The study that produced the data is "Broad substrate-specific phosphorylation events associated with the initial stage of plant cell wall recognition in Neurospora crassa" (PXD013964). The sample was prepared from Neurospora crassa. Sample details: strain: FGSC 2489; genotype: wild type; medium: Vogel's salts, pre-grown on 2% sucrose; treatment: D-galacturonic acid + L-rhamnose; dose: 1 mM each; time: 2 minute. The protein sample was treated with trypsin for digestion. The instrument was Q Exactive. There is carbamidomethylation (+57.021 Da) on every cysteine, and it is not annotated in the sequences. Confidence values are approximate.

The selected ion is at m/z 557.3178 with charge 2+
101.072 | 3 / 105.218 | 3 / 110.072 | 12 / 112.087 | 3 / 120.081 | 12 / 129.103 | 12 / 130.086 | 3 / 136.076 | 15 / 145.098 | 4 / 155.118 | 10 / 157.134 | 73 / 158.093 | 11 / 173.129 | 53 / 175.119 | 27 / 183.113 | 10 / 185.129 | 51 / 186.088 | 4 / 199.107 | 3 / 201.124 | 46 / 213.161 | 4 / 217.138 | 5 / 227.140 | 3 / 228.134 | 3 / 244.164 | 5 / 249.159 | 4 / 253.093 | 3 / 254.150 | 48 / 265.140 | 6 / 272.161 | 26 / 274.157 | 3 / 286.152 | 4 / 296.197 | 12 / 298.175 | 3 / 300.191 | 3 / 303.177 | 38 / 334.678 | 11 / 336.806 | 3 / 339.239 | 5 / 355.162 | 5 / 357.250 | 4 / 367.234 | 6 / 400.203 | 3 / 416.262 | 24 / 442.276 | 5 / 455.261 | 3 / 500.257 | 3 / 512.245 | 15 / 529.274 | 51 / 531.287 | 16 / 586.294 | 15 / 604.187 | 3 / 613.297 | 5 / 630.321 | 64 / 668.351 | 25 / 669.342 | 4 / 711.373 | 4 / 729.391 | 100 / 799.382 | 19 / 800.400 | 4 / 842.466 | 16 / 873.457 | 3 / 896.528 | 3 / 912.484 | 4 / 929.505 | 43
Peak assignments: 175.119 [y1]; 303.177 [y2]; 529.274 [y4]; 630.321 [y5]; 729.391 [y6]; 842.466 [y7]; 929.505 [y8]; 185.129 [b2]; 272.161 [b3]; 158.093 [y1-NH3]; 286.152 [y2-NH3]; 512.245 [y4-NH3]; 613.297 [y5-NH3]; 711.373 [y6-H2O]; 912.484 [y8-NH3]; 254.150 [b3-H2O]; 367.234 [b4-H2O]; 157.134 [a2]; 244.164 [a3]; 173.129 [internal LS-CO]; 183.113 [internal LS-H2O]; 199.107 [internal TP]; 201.124 [internal LS]; 213.161 [internal IV]; 298.175 [internal VTP]; 300.191 [internal SIV]; 355.162 [internal PEQ]; 101.072 [Q immonium]; 112.087 [R-NH3 immonium]
Call: ALSIVTPEQR - 99%
Modified residues: none
Elemental formula: C48H84N14O16
Intensity explained: 73%
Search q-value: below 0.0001
Species: Neurospora crassa
Precursor neutral mass: 1112.621 Da